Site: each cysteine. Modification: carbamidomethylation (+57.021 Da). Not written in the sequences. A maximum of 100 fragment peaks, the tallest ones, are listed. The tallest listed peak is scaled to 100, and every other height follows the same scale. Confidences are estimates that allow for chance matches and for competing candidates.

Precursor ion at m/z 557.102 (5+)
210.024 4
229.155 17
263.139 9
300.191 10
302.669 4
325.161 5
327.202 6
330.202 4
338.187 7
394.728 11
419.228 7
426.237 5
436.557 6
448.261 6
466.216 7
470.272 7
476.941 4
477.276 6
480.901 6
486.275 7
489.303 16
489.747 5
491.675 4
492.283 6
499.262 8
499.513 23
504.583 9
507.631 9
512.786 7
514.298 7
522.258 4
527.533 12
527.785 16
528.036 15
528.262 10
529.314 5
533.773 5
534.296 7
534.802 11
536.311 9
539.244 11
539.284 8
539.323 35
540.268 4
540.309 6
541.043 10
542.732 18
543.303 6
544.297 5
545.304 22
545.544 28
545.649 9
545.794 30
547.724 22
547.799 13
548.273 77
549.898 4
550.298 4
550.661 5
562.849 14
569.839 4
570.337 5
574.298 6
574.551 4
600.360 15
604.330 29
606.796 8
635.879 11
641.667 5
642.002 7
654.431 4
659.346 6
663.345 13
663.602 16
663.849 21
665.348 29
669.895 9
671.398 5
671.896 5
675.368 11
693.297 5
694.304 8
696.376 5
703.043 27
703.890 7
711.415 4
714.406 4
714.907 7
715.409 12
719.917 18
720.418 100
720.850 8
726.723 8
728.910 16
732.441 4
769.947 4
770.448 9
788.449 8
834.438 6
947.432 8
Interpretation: HDSILAGKDTSSLDAAIRAALADGKATL - 90%
Modifications: none | Elemental formula: C118H201N35O42 | Monoisotopic mass: 2780.4668 Da | Backbone bonds with an ion: 10 of 27 | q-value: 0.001 | From protein: Fe-assimilating protein 1 (h43, Q9LD42) | Precursor neutral mass: 2780.474 Da
Annotation:
302.669	y6^2+
327.202	int(AALA)
338.187	y7^2+
394.728	y8^2+
480.901	b14^3+
486.275	y15^3+
489.303	y5
504.583	b15^3+
528.262	b16^3+
600.360	y12^2+
604.330	y6
606.796	b12^2+
635.879	y13^2+
641.667	b19^3+
642.002	b19^3+ M+1
663.345	b13^2+
663.849	b13^2+ M+1
665.348	b20^3+
671.398	y14^2+
671.896	y14^2+ M+1
675.368	y7
703.043	b21^3+
720.850	b14^2+
726.723	b22^3+
728.910	y15^2+
770.448	y8-H2O
788.449	y8

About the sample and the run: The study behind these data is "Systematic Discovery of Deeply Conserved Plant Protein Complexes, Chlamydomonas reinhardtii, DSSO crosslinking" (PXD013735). Species of origin: Chlamydomonas reinhardtii. Sample details: run type: fraction series; strain: UTEX 90; material: whole-cell native extract; treatment: DSSO crosslinking (0.5 mM, 1 hour); extract: size exclusion chromatography fraction of native extract; fraction: SEC fraction 14. Peptides were produced with chymotrypsin as the protease. Instrument: Orbitrap Fusion Lumos (fragmentation by CID).